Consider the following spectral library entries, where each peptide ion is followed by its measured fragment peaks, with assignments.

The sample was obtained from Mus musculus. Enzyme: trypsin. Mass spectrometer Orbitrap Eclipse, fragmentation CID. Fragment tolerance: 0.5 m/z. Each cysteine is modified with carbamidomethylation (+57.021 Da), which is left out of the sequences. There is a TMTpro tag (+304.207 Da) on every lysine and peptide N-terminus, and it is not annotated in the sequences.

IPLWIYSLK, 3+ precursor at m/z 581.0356
314.87 16
346.21 39
388.59 25
390.32 25 a1
399.04 27
406.05 22
407.75 127 y4^2 or b4^2
408.43 104
409.64 16
418.33 122 b1
449.77 22
450.30 16
451.35 766 y1
452.50 156 y1 iso1
455.57 37
464.16 244 y5^2 or b5^2
464.80 330
465.76 17
468.50 39
488.07 16
494.70 18
524.05 43
525.00 33
530.47 17
532.91 24
536.58 19
538.60 15
543.79 57
544.71 16
546.37 352
551.59 33
554.21 29
560.30 31
560.87 19
563.33 46
564.43 219 y2
565.43 79 y2 iso1
566.73 23
569.52 15
569.95 17
572.32 56
575.31 19
589.60 111 b7^2
596.16 18
598.47 25
628.47 46 b3
629.37 16 b3 iso1
637.31 999 b8-H2O^2
644.53 19
646.18 264 b8^2
646.97 18
651.42 143 y3
652.44 41 y3 iso1
711.45 23
717.21 22
717.75 19
797.42 17
813.26 20
814.58 198 y4 or b4
815.34 100
815.89 50
927.67 94 b5 or y5
929.01 62
1160.61 25
ID confidence: 99%

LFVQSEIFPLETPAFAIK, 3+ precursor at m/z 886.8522
441.45 251
451.39 417 y1
452.67 122
475.92 245 y6^2
488.32 74
496.16 216
561.35 151
562.12 85
564.33 211 y2
565.48 116
634.40 121
635.38 352 y3
636.41 90
668.46 95
683.94 83
686.86 76 y10-H2O^2
687.50 122
696.27 511 y10^2
740.25 123 b10^2
748.01 97
756.28 94
769.69 280 y11^2
792.56 83 b4
804.45 207 b11^2
805.09 121
821.31 82
843.58 106
855.26 942 b12^2
866.12 850
869.17 160
870.09 237
875.78 81
940.67 120
944.94 75
950.72 999 y6
951.56 283 y6 iso1
952.69 106
997.53 142
1004.41 82
1008.75 100 b6
1012.47 78
1013.04 288 b15^2
1040.27 77
1048.45 538 b16^2
1051.80 260 y7
1052.66 123 y7 iso1
1105.19 492
1121.55 416 y17^2 or b7
1122.58 134
1148.47 150
1149.58 98
1250.69 80 b8-H2O
1253.17 74
1268.78 702 b8
1269.67 720
1270.76 97
1373.99 82
1390.96 113 y10
1391.81 117 y10 iso1
1478.84 76 b10
1510.84 96
1511.77 108
1607.91 84 b11
1709.01 111 b12
ID confidence: 99%

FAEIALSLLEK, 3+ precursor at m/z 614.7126
356.25 17
383.15 16
388.44 14
403.89 25 y4^2
418.78 91 b5^2
443.38 27
447.22 22
451.38 496 y1
452.23 17 y1 iso1
459.26 17
466.50 18
474.81 15
475.39 166 b6^2
501.40 37
502.15 15
509.95 450 b7-H2O^2
517.92 16
518.83 160 b7^2
532.30 41
544.48 17
548.46 21
549.29 25
558.20 49
561.88 13
562.48 72 y2-H2O
565.41 37
566.54 999 b8-H2O^2
571.33 14
575.53 153 b8^2
578.69 13
579.39 40
580.53 705 y2
586.40 18
596.30 22
597.60 33
600.89 23
602.62 17
605.23 20
605.86 25
606.48 13
629.35 15
632.02 520 b9^2
633.40 16
647.45 14
652.66 20
669.42 13
675.59 39 y3-H2O
692.23 35
693.58 303 y3
696.07 23 y10^2
696.45 330
697.06 76
697.68 17
703.39 14
765.55 37 b4
806.60 28 y4
816.65 14
834.60 14
836.56 60 b5
893.59 22 y5
949.75 50 b6
1001.69 13
1018.67 103 b7-H2O
1036.59 30 b7
ID confidence: 99%

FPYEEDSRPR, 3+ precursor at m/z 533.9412
175.08 38 y1
227.05 26
258.15 565 y4^2
258.80 67
272.19 118 y2
275.02 35
315.77 84 y5^2
323.35 31
351.81 23
371.42 37
380.28 160 y6^2
390.39 23
451.28 44
452.44 277 b1
481.55 55
490.88 37
498.63 93
503.52 52
505.02 28
507.98 291
512.85 240
515.44 77 y4
516.41 30 y4 iso1
518.52 35
519.24 28
519.85 24
520.58 36
521.17 25
521.80 26
522.39 31
523.55 46
524.94 93
528.10 76
574.92 111 y9^2
576.61 70
604.16 58
613.44 46
628.92 40
630.24 43
631.42 28
634.33 28
643.13 26
658.24 94
659.04 27
660.06 119
665.01 119 b8^2
669.13 24
685.92 48
711.45 32
712.42 115 b3
713.56 131 b9^2
714.56 68
720.50 444
722.70 999
723.75 179
734.43 61
737.37 53
742.41 58
759.42 29 y6
841.50 125 b4
871.46 42
970.58 37 b5
1085.62 295 b6
1148.54 26 y9
ID confidence: 99%